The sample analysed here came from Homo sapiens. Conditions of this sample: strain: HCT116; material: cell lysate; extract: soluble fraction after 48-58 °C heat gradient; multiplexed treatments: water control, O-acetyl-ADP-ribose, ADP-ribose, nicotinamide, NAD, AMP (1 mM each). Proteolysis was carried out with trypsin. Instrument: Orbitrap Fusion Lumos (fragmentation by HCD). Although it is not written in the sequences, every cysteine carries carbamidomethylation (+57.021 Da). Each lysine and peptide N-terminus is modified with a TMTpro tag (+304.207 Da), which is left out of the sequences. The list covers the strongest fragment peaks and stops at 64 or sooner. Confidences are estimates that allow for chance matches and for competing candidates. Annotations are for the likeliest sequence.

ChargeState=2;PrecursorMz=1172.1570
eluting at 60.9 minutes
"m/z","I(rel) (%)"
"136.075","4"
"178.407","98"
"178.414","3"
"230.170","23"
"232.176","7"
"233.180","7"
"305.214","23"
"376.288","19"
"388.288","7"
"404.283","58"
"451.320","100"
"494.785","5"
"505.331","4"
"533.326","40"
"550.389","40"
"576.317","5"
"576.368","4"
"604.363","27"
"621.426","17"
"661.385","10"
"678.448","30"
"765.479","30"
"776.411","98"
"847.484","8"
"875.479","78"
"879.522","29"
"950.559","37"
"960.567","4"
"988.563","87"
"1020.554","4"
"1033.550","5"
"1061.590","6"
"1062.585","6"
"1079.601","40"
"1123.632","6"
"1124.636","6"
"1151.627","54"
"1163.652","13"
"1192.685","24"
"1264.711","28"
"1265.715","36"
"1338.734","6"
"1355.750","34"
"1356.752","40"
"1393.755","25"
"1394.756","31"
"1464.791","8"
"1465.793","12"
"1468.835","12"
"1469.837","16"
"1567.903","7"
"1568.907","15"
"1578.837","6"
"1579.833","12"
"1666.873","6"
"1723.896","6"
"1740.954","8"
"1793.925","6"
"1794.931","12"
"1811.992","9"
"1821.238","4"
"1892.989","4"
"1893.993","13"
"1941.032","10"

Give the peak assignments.
- 136.075: immonium Y
- 305.214: cleaved tag
- 376.288: a1
- 404.283: b1
- 451.320: y1
- 505.331: a2
- 533.326: b2
- 550.389: y2
- 576.368: a3
- 604.363: b3
- 621.426: y3
- 661.385: b4
- 678.448: y4
- 765.479: y5
- 776.411: b5
- 847.484: a6
- 875.479: b6
- 879.522: y6
- 950.559: y7
- 960.567: a7
- 988.563: b7
- 1061.590: y8-H2O
- 1062.585: y8-NH3
- 1079.601: y8
- 1123.632: a8
- 1124.636: a8 iso1
- 1151.627: b8
- 1163.652: p-NH3^2+
- 1192.685: y9
- 1264.711: b9
- 1265.715: b9 iso1
- 1338.734: y10-NH3
- 1355.750: y10
- 1356.752: y10 iso1
- 1393.755: b10
- 1394.756: b10 iso1
- 1464.791: b11
- 1465.793: b11 iso1
- 1468.835: y11
- 1469.837: y11 iso1
- 1567.903: y12
- 1578.837: b12
- 1579.833: b12 iso1
- 1793.925: b15
- 1892.989: b16

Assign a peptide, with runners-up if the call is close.
VEAGDVIYIEANSGAVK
Confidence in the match: 0.99

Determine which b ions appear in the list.
b1, b2, b3, b4, b5, b6, b7, b8, b9, b10, b11, b12, b15 and b16.

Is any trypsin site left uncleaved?
No, none.